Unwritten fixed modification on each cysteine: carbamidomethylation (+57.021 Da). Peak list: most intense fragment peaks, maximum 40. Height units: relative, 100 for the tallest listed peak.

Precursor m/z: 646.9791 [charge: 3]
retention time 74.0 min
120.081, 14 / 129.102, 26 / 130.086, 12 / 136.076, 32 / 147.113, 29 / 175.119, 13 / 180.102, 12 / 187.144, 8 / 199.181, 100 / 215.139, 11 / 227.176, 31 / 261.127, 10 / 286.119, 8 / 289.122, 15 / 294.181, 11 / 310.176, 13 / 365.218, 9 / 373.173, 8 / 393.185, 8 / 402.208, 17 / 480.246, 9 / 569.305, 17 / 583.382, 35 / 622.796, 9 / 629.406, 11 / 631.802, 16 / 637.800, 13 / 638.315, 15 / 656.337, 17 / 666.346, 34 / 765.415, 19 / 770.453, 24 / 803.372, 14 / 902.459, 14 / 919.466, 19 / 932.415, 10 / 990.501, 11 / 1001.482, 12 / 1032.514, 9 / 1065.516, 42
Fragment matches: 147.113 (y_1), 294.181 (y_2), 365.218 (y_3), 480.246 (y_4), 666.346 (y_6), 765.415 (y_7), 569.305 (b_5), 656.337 (b_6), 803.372 (b_7), 932.415 (b_8), 129.102 (y_1-H2O), 130.086 (y_1-NH3), 393.185 (b_7-H2O²⁺), 373.173 (internal-SVDA), 120.081 (immonium F)
ID: RPSLDSM(ox)ENQVSVDAFK - very strong, 99%
Chemical formula: C81H131N23O30S | Error: +0.1 ppm | Backbone bonds with an ion: 10 of 16 | Source protein: Proto-oncogene tyrosine-protein kinase receptor Ret (RET, P07949) | Protein positions: 694-710 | Taxon: Homo sapiens | Observed mass: 1937.915 Da | Stretches of unproven order: R1-D5, N9-Q10, S12-V13

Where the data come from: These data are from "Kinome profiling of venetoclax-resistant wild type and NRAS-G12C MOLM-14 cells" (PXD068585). This sample is of Homo sapiens origin. Experimental condition: strain: MOLM-14; material: cells; genotype: NRAS G12C; extract: multiplexed kinase inhibitor bead enrichment. Digestion of the proteins employed trypsin. Precursors were fragmented using HCD; instrument: Q Exactive HF.